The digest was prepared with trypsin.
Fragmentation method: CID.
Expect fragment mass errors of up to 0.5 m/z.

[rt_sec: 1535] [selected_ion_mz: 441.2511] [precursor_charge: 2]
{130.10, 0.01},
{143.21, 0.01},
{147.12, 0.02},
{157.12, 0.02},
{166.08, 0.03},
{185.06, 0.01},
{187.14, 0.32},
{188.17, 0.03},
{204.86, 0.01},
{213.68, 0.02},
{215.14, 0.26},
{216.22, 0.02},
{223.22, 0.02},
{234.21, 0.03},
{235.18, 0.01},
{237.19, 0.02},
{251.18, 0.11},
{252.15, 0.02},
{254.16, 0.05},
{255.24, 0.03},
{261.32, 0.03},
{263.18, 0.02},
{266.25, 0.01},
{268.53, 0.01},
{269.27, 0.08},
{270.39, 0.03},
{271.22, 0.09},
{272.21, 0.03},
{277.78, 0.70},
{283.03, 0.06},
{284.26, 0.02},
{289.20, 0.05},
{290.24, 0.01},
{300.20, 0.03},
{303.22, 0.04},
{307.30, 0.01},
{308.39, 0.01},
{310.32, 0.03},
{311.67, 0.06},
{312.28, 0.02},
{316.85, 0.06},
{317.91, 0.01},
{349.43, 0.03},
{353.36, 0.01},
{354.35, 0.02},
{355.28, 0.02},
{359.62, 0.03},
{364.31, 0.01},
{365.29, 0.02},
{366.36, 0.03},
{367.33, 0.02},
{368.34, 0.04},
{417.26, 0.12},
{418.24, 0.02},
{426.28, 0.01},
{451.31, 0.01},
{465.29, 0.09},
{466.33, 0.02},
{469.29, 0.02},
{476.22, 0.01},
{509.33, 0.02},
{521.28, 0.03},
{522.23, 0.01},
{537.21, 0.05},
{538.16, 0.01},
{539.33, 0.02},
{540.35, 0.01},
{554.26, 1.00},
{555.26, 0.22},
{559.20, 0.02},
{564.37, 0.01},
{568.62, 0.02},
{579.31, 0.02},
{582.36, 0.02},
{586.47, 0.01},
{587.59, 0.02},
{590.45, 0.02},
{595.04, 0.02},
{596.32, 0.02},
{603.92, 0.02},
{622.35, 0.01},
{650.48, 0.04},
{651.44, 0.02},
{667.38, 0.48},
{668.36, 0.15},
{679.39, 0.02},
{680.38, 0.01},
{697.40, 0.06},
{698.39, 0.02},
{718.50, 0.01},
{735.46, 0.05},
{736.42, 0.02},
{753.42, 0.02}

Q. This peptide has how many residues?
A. Residues: 7.

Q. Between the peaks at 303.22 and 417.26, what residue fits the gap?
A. Observed difference: 114.04. Matching residue: asparagine (N). Residue mass: 114.04.

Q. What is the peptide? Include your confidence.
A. TLIHNRQ
Match confidence: near certain, 99%

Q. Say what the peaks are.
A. [(303.22, "y2+"), (417.26, "y3+"), (554.26, "y4+"), (277.78, "y4++"), (667.38, "y5+"), (215.14, "b2+"), (465.29, "b4+"), (579.31, "b5+"), (735.46, "b6+"), (310.32, "b3-H2O+"), (187.14, "a2+"), (300.20, "a3+"), (418.24, "y3+ M+1"), (466.33, "b4+ M+1"), (555.26, "y4+ M+1"), (668.36, "y5+ M+1"), (736.42, "b6+ M+1")]

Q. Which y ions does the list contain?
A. y2, y3, y4 and y5.